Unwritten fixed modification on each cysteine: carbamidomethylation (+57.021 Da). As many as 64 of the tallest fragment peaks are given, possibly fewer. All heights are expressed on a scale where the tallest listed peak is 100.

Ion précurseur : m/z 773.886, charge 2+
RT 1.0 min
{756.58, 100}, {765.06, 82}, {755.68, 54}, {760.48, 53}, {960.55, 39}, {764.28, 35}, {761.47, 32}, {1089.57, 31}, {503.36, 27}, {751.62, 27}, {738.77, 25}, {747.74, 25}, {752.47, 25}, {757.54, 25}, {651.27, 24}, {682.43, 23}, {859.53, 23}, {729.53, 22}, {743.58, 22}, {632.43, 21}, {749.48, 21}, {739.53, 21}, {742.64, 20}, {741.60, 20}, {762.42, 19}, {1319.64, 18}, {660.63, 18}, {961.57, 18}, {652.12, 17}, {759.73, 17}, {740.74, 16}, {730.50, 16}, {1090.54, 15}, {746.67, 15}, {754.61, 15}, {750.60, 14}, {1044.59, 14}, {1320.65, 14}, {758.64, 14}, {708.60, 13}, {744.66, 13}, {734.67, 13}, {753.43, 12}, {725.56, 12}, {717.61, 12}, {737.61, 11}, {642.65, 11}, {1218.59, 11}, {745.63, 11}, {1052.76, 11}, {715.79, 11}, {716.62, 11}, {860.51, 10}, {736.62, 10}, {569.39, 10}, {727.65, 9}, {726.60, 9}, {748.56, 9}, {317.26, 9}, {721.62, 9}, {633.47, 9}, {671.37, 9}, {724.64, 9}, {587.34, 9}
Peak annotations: 317.26 y3, 503.36 y4, 632.43 y5, 760.48 y6, 859.53 y7, 960.55 y8, 1089.57 y9, 1218.59 y10, 1319.64 y11, 660.63 y11²⁺, 717.61 y12²⁺, 587.34 b5, 1044.59 b9, 569.39 b5-H2O, 671.37 b6-NH3, 765.06 precursor-H2O²⁺, 633.47 y5 13C, 761.47 y6 13C, 860.51 y7 13C, 961.57 y8 13C, 1090.54 y9 13C, 1320.65 y11 13C
Call: LNTEETVQEWVAK (0.99)
Formula: C68H107N17O24; Share of listed intensity explained: 37%; Bond coverage: 10 of 12; Stretches of unproven order: V11-K13

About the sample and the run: Digestion protease: trypsin. Measured on LTQ Orbitrap Velos. The fragment scans are low resolution (about ±0.5 m/z).